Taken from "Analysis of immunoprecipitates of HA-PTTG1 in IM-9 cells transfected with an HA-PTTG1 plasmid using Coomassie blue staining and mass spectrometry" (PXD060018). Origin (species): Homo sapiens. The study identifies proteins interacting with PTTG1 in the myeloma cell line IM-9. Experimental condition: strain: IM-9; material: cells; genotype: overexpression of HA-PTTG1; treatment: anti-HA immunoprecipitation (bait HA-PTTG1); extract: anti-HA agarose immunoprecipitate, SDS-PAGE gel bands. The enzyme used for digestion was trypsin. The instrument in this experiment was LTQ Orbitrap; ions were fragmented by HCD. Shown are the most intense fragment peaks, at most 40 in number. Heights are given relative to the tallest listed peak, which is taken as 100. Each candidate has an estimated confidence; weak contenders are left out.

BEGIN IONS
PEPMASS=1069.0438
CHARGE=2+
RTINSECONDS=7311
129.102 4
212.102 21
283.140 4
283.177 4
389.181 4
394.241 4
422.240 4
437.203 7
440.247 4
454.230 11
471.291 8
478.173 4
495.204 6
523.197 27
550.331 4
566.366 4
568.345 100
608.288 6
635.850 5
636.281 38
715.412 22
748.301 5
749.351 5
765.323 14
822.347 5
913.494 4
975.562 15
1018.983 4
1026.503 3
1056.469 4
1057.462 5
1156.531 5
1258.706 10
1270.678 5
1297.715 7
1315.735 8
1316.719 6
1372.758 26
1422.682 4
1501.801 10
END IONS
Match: no peptide assigned